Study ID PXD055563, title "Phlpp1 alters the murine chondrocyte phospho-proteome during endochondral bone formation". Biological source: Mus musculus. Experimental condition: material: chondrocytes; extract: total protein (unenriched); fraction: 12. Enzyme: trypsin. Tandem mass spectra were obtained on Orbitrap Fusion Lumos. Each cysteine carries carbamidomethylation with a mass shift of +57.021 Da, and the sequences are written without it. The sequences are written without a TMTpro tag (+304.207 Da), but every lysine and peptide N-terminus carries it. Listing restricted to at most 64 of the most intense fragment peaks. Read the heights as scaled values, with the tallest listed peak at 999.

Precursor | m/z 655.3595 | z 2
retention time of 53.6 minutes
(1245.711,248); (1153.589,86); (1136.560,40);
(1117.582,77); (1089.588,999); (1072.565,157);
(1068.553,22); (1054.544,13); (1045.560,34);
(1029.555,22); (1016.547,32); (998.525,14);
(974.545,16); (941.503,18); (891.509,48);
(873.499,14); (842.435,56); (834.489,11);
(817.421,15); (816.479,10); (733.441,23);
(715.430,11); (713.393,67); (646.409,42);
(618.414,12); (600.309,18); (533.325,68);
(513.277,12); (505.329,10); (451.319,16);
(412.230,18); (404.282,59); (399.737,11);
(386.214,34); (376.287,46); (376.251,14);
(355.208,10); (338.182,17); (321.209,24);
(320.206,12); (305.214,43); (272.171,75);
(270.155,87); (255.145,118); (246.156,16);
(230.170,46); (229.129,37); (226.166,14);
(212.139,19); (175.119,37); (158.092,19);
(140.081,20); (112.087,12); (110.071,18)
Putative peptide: VELSTGM[Oxidation]PR, secure, 99%
Mods: oxidation on M7 | Formula: C49[13C]7H97N13[15N]2O18S | Calculated monoisotopic mass: 1308.7032 Da | Intensity explained: 31% | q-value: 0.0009 | Precursor neutral mass: 1308.704 Da | Order not shown by the fragments: none
Peak assignments: 255.145 [y2-NH3]; 1117.582 [b8-H2O]; 272.171 [y2]; 533.325 [b2]; 713.393 [y7-CH4SO]; 404.282 [b1]; 842.435 [y8-CH4SO]; 891.509 [b6]; 376.287 [a1]; 305.214 [tag ion]; 646.409 [b3]; 175.119 [y1]; 733.441 [b4]; 158.092 [y1-NH3]; 600.309 [y6-CH4SO]; 412.230 [y4-CH4SO]; 974.545 [b7-CH4SO]; 873.499 [b6-H2O]; 112.087 [immonium R-NH3]; 513.277 [y5-CH4SO]; 618.414 [a3]; 834.489 [b5]; 715.430 [b4-H2O]; 355.208 [y3-CH4SO]; 816.479 [b5-H2O]; 505.329 [a2]